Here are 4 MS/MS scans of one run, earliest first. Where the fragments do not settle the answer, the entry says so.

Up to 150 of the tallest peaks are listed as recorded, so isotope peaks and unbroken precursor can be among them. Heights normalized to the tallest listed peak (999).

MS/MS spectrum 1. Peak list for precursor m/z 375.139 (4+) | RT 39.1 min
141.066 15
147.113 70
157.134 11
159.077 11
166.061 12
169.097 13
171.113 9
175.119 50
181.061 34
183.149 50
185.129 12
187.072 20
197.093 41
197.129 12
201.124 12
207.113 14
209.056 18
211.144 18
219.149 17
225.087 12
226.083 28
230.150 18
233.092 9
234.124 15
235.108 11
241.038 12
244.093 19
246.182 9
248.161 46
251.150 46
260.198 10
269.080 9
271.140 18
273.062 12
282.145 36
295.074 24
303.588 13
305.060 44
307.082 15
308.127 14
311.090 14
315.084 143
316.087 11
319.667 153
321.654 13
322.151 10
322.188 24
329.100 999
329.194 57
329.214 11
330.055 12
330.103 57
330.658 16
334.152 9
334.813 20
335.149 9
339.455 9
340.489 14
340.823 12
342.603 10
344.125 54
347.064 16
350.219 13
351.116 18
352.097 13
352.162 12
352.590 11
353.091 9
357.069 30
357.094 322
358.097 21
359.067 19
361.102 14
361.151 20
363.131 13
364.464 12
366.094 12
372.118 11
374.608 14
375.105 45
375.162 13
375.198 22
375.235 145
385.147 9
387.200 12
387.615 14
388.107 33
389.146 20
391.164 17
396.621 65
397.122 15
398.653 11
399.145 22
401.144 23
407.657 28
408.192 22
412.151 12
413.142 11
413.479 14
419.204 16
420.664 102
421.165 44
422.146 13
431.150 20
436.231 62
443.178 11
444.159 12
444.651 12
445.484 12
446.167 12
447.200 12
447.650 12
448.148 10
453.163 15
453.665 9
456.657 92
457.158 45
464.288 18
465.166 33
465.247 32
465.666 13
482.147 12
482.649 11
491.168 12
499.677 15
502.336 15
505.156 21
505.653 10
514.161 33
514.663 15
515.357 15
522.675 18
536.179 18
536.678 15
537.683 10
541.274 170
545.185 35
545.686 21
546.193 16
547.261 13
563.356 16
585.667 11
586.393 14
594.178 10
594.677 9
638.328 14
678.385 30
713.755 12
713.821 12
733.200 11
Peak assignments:
147.113: y1
396.621: y6^2
248.161: y2
388.107: y6-NH3^2
226.083: b2-H2O
408.192: y3
389.146: b3-H2O
244.093: b2
230.150: y2-H2O
391.164: y3-NH3
453.163: y7^2
397.122: y6^2 13C
387.615: y6-H2O^2
361.102: y5^2
352.097: y5-H2O^2
444.159: y7-H2O^2
444.651: y7-NH3^2
446.167: b4-H2O
352.590: y5-NH3^2
353.091: y5-NH3^2 13C
453.665: y7^2 13C
Plausible peptides:
1. ENYGELADC[+57.0215]C[+57.0215]TK and a calcium ion in place of two protons (+37.947 Da), position not fixed by the fragments: tentative
Observed mass: 1496.527 Da

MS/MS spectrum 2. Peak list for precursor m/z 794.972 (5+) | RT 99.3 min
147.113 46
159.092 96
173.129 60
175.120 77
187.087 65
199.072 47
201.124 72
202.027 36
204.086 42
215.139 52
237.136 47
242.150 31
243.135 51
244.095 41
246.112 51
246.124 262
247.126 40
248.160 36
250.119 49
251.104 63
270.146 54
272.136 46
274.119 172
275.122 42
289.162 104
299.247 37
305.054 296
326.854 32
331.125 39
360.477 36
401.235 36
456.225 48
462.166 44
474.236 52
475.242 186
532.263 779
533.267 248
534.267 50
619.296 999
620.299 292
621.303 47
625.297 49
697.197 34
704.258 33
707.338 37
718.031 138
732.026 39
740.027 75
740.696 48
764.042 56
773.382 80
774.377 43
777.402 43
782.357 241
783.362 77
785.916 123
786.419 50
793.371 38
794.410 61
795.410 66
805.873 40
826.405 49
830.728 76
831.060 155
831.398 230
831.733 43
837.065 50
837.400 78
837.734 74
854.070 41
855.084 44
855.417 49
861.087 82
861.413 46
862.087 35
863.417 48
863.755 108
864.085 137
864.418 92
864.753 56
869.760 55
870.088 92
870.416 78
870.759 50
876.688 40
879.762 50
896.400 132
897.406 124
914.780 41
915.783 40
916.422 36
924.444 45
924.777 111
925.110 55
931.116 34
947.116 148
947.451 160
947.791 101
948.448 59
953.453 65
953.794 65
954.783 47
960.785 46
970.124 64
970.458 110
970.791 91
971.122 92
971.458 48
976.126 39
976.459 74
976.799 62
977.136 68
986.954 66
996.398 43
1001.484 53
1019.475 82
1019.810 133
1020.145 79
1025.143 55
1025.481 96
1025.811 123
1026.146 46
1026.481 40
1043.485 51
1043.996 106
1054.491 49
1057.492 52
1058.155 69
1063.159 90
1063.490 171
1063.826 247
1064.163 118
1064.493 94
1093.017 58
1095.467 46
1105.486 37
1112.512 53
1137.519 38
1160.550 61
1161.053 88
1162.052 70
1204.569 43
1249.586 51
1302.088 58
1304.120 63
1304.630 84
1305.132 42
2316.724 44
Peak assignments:
619.296: y5
532.263: y4
620.299: y5 13C
246.124: a2
533.267: y4 13C
782.357: y6
475.242: y3
274.119: b2
896.400: y7
897.406: y7 13C
924.777: b25^3
289.162: y2
159.092: imm W
175.120: y1
783.362: y6 13C
201.124: int. SL
251.104: int. YS
173.129: int. SL-CO
925.110: b25^3 13C
215.139: int. EI-CO
474.236: b4
243.135: int. EI
534.267: y4 13C2
456.225: b4-H2O
621.303: y5 13C2
272.136: y2-NH3
275.122: b2 13C
244.095: int. EN
247.126: a2 13C
331.125: int. SEN
Plausible peptides:
1. SWSLLHTECLPEICAGPHLPHSTVYSSENYSGWNR: fairly confident
Source protein: Reelin (Reln, Q60841) | Observed mass: 3969.824 Da | Order taken from the database: S1-W2, S3-L4, L5-Y25, S26-E28

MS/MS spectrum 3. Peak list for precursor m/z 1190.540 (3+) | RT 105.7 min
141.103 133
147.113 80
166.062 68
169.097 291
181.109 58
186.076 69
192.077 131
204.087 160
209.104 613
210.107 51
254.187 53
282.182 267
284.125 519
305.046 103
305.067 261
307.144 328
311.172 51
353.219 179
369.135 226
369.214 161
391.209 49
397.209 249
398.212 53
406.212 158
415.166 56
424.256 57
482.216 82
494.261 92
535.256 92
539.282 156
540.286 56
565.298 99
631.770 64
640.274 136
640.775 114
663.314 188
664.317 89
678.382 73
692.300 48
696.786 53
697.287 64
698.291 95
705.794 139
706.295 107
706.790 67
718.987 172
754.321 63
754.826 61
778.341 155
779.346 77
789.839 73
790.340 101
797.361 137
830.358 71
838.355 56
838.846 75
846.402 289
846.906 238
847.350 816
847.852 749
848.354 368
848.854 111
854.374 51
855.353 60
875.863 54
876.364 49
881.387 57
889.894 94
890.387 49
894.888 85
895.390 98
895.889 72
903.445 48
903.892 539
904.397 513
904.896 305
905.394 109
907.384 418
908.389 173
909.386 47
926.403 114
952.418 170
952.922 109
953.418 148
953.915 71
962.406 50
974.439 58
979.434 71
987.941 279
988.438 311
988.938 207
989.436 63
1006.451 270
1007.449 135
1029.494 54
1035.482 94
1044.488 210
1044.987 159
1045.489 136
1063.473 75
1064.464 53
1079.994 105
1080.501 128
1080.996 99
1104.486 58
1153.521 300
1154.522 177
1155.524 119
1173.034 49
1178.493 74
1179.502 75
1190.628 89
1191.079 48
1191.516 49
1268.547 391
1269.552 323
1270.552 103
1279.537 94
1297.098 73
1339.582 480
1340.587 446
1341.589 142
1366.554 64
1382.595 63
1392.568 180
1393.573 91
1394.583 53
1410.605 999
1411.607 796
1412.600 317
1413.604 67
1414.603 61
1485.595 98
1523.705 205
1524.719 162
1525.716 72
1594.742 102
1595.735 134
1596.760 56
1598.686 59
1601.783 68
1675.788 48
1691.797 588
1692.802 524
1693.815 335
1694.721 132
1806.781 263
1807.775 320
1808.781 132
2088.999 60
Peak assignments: none
Plausible peptides: unassigned
Observed mass: 3568.598 Da

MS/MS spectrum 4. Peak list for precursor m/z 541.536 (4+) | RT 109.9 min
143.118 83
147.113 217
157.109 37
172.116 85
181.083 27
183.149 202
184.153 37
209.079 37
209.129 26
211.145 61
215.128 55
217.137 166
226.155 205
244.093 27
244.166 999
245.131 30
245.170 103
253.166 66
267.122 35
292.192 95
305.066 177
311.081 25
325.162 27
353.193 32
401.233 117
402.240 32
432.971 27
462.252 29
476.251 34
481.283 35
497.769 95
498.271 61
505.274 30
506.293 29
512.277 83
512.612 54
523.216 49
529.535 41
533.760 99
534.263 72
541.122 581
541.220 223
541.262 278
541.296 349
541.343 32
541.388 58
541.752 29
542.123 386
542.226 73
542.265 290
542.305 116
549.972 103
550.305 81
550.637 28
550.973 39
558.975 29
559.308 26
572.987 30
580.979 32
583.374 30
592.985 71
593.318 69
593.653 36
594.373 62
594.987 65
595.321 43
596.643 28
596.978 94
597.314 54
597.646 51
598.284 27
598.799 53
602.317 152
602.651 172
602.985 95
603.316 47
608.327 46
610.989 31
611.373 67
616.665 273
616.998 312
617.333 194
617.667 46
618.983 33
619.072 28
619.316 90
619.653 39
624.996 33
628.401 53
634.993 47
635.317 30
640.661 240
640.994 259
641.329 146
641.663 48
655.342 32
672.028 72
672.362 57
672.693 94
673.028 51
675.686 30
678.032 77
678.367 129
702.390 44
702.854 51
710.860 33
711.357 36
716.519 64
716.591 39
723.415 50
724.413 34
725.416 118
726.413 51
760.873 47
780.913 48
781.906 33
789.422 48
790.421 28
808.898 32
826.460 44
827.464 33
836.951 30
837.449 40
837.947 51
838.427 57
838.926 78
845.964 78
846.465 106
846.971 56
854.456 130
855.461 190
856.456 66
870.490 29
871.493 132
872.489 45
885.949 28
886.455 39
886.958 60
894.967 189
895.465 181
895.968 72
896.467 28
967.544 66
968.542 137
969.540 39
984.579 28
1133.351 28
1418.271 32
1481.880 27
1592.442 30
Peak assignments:
244.166: y2
147.113: y1
226.155: y2-H2O
217.137: a2
854.456: b7
678.367: y17^3 13C
725.416: b6
401.233: b3
245.170: y2 13C
678.032: y17^3
611.373: b5
967.544: b8
598.799: y10^2
726.413: b6 13C
826.460: a7
711.357: y12-NH3^2
710.860: y12-H2O^2
827.464: a7 13C
655.342: y11^2
402.240: b3 13C
583.374: a5
245.131: b2
Plausible peptides:
1. MLRPLNELLPLAYIEDPK, carrying a calcium ion in place of two protons (+37.947 Da) at an undetermined site: fairly confident
Source protein: Murinoglobulin-1 (Mug1, P28665) | Observed mass: 2162.115 Da

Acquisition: Taxonomy: Mus musculus. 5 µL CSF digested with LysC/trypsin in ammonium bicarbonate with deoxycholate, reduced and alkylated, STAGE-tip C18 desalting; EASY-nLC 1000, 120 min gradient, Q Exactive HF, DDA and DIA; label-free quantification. Sample details: material: cerebrospinal fluid. Peptides were generated by digestion with trypsin. Mass spectrometer Q Exactive HF, fragmentation HCD.